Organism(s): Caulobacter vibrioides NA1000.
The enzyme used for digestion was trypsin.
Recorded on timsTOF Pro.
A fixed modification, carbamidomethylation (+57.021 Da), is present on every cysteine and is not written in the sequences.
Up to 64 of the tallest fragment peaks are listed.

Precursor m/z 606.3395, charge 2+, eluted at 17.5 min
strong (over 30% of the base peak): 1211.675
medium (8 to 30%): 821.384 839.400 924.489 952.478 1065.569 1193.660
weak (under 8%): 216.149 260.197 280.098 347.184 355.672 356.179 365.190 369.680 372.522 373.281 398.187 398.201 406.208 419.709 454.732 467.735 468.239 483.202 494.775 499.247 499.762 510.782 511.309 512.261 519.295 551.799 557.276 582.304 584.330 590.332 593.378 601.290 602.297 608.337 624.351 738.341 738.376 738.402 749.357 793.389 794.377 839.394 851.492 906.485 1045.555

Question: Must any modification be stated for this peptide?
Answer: No, nothing to report.

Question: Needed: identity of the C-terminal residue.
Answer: Lysine (K).

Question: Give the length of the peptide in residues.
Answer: It has 10 residues.

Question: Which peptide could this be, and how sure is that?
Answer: VRDETHTLIK
Certainty: near certain, 99%
Alternatives: none

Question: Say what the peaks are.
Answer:
- 260.197: y(2)
- 369.680: b(6)^2
- 373.281: y(3)
- 467.735: b(8)-18^2
- 593.378: y(5)-18
- 601.290: b(5)
- 821.384: b(7)-18
- 839.400: b(7)
- 924.489: a(8)
- 952.478: b(8)
- 1065.569: b(9)
- 1211.675: precursor